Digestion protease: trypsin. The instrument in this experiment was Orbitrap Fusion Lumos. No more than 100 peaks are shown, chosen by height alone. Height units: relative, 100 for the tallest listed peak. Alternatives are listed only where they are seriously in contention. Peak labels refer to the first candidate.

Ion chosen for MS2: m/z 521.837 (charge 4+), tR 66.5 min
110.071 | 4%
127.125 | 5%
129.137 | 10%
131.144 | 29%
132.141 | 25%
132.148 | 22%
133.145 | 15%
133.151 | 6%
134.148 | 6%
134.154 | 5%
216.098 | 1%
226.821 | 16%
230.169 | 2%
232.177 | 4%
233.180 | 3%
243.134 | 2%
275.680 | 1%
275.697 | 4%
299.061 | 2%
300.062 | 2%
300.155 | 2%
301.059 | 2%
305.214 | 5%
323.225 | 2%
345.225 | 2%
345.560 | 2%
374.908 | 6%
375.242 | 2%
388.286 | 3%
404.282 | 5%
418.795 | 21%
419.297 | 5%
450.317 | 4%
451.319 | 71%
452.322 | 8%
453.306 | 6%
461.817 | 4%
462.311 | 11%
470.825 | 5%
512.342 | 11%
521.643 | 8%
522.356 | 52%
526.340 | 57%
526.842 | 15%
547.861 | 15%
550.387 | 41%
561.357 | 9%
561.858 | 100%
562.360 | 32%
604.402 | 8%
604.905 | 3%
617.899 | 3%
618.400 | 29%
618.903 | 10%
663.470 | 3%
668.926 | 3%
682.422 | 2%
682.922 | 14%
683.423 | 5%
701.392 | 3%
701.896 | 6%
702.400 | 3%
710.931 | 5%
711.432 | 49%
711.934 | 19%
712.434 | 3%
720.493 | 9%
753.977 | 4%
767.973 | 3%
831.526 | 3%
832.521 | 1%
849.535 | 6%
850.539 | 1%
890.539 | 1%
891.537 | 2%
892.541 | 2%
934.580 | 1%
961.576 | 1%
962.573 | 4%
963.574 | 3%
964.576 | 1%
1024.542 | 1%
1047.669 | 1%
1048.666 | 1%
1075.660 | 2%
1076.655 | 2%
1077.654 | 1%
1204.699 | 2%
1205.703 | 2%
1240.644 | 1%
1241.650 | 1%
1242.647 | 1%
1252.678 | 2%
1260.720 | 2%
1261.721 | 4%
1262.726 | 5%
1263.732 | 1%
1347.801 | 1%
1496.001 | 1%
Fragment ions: 451.319 y1, 550.387 y2, 275.697 y2^2+, 663.470 y3, 720.493 y4, 849.535 y5, 404.282 b1, 418.795 b2^2+, 462.311 b3^2+, 526.340 b4^2+, 561.858 b5^2+, 618.400 b6^2+, 682.922 b7^2+, 711.432 b8^2+, 767.973 b9^2+, 831.526 y5-H2O, 453.306 b3-H2O^2+, 1347.801 b7-NH3, 216.098 int. SQ, 243.134 int. IE, 300.155 int. IEG, 305.214 whole tag, 127.125 tag reporter, 129.137 tag reporter, 131.144 tag reporter, 132.141 tag reporter, 132.148 tag reporter, 133.145 tag reporter, 133.151 tag reporter, 134.148 tag reporter, 134.154 tag reporter, 419.297 b2^2+ isotope, 452.322 y1 isotope, 526.842 b4^2+ isotope, 562.360 b5^2+ isotope, 618.903 b6^2+ isotope, 683.423 b7^2+ isotope, 711.934 b8^2+ isotope, 712.434 b8^2+ 2nd isotope, 850.539 y5 isotope
Ranked matches:
- (tmtpro)-VK(tmtpro)SQAIEGLVK(tmtpro) - very high, 99%
Elemental formula: C76[13C]21H169N17[15N]6O25
Calculated monoisotopic mass: 2083.3187 Da
Share of listed intensity explained: 73%
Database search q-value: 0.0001
Measured neutral mass: 2083.319 Da